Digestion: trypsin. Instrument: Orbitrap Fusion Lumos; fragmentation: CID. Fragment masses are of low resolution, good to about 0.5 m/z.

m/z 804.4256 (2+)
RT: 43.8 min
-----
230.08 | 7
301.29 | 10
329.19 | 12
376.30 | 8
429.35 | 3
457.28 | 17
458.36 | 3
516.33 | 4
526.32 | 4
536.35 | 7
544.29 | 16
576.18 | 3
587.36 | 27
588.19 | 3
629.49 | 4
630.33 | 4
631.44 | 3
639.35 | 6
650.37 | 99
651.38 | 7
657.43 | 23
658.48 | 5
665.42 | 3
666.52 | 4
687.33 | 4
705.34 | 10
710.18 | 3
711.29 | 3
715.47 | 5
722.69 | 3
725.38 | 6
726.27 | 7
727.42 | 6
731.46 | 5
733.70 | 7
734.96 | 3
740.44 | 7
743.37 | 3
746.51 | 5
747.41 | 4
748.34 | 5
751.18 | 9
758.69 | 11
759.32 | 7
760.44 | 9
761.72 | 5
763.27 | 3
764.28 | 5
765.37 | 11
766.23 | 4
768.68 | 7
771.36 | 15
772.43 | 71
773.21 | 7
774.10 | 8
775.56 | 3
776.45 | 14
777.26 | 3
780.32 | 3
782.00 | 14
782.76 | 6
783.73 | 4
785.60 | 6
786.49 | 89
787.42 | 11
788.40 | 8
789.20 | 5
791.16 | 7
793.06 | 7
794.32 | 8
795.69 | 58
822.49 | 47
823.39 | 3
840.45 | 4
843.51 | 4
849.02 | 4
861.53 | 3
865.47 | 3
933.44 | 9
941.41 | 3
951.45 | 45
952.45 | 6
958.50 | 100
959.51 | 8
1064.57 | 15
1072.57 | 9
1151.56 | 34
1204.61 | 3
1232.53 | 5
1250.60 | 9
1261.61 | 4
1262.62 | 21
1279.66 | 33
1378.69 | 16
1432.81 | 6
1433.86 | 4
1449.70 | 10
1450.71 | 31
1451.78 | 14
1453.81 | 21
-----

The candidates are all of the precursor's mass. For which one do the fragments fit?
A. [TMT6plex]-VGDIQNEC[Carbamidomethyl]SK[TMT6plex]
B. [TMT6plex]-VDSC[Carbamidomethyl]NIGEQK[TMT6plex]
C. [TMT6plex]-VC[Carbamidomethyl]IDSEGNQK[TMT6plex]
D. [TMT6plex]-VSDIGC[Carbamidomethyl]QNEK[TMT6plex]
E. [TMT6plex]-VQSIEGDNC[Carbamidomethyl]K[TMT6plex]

Final answer: E, [TMT6plex]-VQSIEGDNC[Carbamidomethyl]K[TMT6plex].

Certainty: 0.99
Interpreted peaks: 301.29: a1, 329.19: b1, 376.30: y1, 429.35: a2, 457.28: b2, 458.36: b2 isotope, 516.33: a3, 526.32: b3-H2O, 536.35: y2, 544.29: b3, 629.49: a4, 639.35: b4-H2O, 650.37: y3, 651.38: y3 isotope, 657.43: b4, 658.48: b4 isotope, 748.34: y4-NH3, 765.37: y4, 766.23: y4 isotope, 786.49: b5, 787.42: b5 isotope, 795.69: prec-H2O^2+, 822.49: y5, 823.39: y5 isotope, 843.51: b6, 933.44: y6-H2O, 941.41: b7-NH3, 951.45: y6, 952.45: y6 isotope, 958.50: b7, 959.51: b7 isotope, 1064.57: y7, 1072.57: b8, 1151.56: y8, 1204.61: a9, 1232.53: b9, 1261.61: y9-H2O, 1262.62: y9-NH3, 1279.66: y9